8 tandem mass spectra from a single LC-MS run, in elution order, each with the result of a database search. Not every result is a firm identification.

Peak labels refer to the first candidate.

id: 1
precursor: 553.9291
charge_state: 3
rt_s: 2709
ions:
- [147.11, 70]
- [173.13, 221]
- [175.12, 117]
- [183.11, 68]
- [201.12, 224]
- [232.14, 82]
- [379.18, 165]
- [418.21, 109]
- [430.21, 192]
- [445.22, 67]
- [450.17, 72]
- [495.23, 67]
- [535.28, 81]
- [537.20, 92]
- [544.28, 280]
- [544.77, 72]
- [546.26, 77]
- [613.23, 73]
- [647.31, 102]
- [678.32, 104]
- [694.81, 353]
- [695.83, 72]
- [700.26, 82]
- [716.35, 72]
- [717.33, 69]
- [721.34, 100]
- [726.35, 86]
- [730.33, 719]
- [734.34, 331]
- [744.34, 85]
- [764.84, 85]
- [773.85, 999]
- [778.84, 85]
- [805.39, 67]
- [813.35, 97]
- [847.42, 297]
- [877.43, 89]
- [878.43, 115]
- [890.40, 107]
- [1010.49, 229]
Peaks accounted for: a2 at 173.13; y1 at 175.12; b2-H2O at 183.11; b2 at 201.12; y2 at 232.14; y4 at 418.21; y5 at 546.26; y6 at 647.31; y13^2 at 694.81; y14^2 at 730.33; y7 at 734.34; y15-H2O^2 at 764.84; y15^2 at 773.85; b8 at 813.35; y8 at 847.42; y9 at 1010.49
Proposed sequence: LSASD[Dehydrated]GHYISTQGEGR
ID confidence: likely
Also possible: LSAS[Dehydrated]DGHYISTQGEGR (long shot)

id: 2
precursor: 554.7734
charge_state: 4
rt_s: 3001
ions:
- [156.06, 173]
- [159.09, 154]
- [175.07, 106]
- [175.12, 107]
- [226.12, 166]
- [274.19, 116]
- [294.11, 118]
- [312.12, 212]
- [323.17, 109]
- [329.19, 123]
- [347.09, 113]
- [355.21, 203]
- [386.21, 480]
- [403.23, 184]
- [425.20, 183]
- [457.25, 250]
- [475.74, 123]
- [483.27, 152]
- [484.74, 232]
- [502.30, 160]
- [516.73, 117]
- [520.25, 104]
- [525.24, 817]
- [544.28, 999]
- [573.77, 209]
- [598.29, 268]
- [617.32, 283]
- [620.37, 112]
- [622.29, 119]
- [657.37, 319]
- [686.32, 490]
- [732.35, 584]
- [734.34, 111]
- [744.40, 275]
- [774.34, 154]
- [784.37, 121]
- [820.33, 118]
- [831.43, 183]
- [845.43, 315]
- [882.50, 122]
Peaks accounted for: y1 at 175.12; y2 at 274.19; int(PPQ) at 323.17; y3 at 403.23; y4 at 502.30; b9-NH3^2 at 516.73; b9^2 at 525.24; b10^2 at 573.77; y5 at 617.32; b11^2 at 622.29; b12^2 at 686.32; y6 at 732.35; y7 at 845.43
Proposed sequence: KTPGNDH[Carbamidomethyl]QNPPQIDDVEVR
ID confidence: toss-up
Also possible: [Carbamidomethyl]-KTPGNDHQNPPQIDDVEVR (long shot); KTPGND[Carbamidomethyl]HQNPPQIDDVEVR (long shot); K[Carbamidomethyl]TPGNDHQNPPQIDDVEVR (long shot)

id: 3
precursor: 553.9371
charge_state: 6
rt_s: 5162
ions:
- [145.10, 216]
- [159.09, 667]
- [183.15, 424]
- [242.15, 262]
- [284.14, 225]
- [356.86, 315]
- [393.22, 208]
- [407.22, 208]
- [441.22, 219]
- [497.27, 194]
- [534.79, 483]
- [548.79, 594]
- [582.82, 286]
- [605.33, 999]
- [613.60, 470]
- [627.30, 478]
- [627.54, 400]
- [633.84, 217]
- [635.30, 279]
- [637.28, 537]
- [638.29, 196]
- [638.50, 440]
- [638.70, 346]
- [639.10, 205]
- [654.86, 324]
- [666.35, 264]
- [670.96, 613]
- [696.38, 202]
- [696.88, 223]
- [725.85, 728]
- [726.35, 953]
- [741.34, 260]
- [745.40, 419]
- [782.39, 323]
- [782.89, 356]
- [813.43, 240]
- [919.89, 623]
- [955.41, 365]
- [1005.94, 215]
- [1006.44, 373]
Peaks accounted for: imm W at 159.09; b2 at 242.15; int(PW) at 284.14; b7^2 at 407.22; y3 at 441.22; b9^2 at 548.79; b10^2 at 605.33; y14^3 at 613.60; y4 at 627.30; y15^3 at 637.28; b11^2 at 654.86; y16^3 at 670.96; b12-H2O^2 at 696.38; b12-NH3^2 at 696.88; y5 at 741.34; b7 at 813.43; y14^2 at 919.89; y15^2 at 955.41; y16^2 at 1005.94; y16^2 M+1 at 1006.44
Proposed sequence: IQVHPTHPWLVTADDSDH[Carbamidomethyl]VSVWNWEHR
ID confidence: long shot
Also possible: none

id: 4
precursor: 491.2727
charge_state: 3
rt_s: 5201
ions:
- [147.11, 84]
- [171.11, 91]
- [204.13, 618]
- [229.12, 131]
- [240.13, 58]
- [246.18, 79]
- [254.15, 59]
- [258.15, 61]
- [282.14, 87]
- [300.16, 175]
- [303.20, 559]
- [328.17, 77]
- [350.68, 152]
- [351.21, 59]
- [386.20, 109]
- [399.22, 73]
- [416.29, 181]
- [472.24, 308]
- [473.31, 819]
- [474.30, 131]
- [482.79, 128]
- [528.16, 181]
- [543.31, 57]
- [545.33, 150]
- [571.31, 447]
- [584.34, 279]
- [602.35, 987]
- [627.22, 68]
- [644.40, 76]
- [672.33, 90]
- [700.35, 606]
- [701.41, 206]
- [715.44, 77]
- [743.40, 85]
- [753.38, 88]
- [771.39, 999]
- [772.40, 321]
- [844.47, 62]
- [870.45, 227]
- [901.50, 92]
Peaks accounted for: int(AV) at 171.11; y1 at 204.13; int(VE) at 229.12; b2-H2O at 240.13; b2 at 258.15; int(VEA-H2O) at 282.14; int(VEA) at 300.16; y2 at 303.20; b6^2 at 350.68; y6^2 at 351.21; b7^2 at 386.20; int(VVEA) at 399.22; y3 at 416.29; b4 at 472.24; y4 at 473.31; a5 at 543.31; b5 at 571.31; y5-H2O at 584.34; y5 at 602.35; b6 at 700.35; y6 at 701.41; b7-H2O at 753.38; b7 at 771.39; b8 at 870.45; y8 at 901.50
Proposed sequence: KEDVVEAVEGIVK[Carbamidomethyl]
ID confidence: toss-up
Also possible: KEDVVEAVE[Carbamidomethyl]GIVK (long shot)

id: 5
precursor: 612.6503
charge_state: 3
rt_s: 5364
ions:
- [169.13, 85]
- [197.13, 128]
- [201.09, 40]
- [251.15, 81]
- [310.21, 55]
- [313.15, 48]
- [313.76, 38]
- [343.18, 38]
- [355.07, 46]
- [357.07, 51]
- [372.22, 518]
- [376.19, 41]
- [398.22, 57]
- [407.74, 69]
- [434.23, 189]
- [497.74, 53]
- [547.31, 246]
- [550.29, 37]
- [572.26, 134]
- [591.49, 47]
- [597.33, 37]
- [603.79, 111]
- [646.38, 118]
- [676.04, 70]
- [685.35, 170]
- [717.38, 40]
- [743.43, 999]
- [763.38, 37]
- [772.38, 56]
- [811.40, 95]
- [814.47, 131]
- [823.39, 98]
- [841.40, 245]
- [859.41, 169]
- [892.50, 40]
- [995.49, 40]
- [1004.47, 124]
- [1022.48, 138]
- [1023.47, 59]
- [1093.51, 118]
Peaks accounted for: none made
Proposed sequence: no peptide assigned

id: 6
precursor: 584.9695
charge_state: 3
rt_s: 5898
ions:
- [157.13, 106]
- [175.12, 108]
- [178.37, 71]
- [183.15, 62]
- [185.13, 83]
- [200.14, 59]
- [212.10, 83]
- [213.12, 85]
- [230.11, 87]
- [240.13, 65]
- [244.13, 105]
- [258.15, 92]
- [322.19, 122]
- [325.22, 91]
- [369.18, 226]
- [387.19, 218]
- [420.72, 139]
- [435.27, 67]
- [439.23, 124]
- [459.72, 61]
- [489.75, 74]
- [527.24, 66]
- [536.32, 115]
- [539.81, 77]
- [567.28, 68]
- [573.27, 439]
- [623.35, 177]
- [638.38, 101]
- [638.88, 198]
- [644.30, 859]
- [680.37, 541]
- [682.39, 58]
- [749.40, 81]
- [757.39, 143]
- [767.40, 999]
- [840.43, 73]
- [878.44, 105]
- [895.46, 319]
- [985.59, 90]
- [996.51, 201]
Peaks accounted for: int(AL-CO) at 157.13; y1 at 175.12; int(AL) at 185.13; int(TQ-H2O) at 212.10; int(TQ) at 230.11; b2-H2O at 240.13; b2 at 258.15; y2 at 322.19; b3-H2O at 369.18; b3 at 387.19; y3 at 435.27; y8-H2O^2 at 439.23; y9-H2O^2 at 489.75; y4 at 536.32; b4 at 573.27; y5 at 623.35; b5 at 644.30; y6 at 680.37; y7-H2O at 749.40; b6 at 757.39; y7 at 767.40; b7-H2O at 840.43; y8-NH3 at 878.44; y8 at 895.46; y9 at 996.51
Proposed sequence: [Carbamidomethyl]-VTEWALTQSGSTLFR
ID confidence: likely
Also possible: none

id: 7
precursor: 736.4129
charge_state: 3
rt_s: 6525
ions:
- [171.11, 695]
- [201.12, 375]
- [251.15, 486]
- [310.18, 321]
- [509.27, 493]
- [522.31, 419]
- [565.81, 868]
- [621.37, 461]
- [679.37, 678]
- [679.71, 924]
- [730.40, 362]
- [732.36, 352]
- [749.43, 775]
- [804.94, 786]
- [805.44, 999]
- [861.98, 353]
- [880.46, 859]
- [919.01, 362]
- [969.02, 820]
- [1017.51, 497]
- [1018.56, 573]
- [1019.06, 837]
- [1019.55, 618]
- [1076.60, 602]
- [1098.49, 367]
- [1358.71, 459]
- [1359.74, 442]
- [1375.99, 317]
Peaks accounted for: b2 at 171.11; int(VT) at 201.12; int(LH) at 251.15; y8^2 at 509.27; y4 at 522.31; y9^2 at 565.81; y5 at 621.37; y17^3 at 679.37; y17^3 M+1 at 679.71; parent-NH3^3 at 730.40; y6 at 749.43; y13^2 at 804.94; y13^2 M+1 at 805.44; y7 at 880.46; y16^2 at 969.02; y8 at 1017.51; y17^2 at 1018.56; y17^2 M+1 at 1019.06; b10 at 1076.60; y11 at 1358.71
Proposed sequence: AVVTNLHLLDLHMQVSLFR via the M+1 peak
ID confidence: near certain
Also possible: none
Modified residues: none
Monoisotopic mass: 2205.2092 Da
Matched intensity: 81%
Cleavages seen: 10 of 18
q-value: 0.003
Order not shown by the fragments: A1-V2, T4-L6, H7-L8, L9-D10, S16-R19

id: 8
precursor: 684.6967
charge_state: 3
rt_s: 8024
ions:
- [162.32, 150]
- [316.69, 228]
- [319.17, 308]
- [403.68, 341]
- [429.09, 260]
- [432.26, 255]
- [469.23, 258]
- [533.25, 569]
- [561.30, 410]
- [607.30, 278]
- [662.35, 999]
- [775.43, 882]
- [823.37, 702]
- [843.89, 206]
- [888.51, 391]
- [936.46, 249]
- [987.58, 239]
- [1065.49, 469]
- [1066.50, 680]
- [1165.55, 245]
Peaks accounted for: y3 at 319.17; y4 at 432.26; b9^2 at 533.25; y5 at 561.30; b5 at 607.30; y6 at 662.35; y7 at 775.43; b7 at 823.37; y8 at 888.51; b8 at 936.46; y9 at 987.58; b9 at 1065.49
Proposed sequence: H[Carbamidomethyl]NNLASELEVLLTEIGSR
ID confidence: toss-up
Also possible: [Carbamidomethyl]-HNNLASELEVLLTEIGSR (long shot)

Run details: Species of origin: Arabidopsis thaliana. Purified TPLATE complex crosslinked with DSSO in solution, reduced, alkylated, Trypsin/LysC digested; nanoLC on 50 cm μPAC C18 column, Orbitrap Fusion Lumos data-dependent acquisition with stepped HCD. The protease here was trypsin.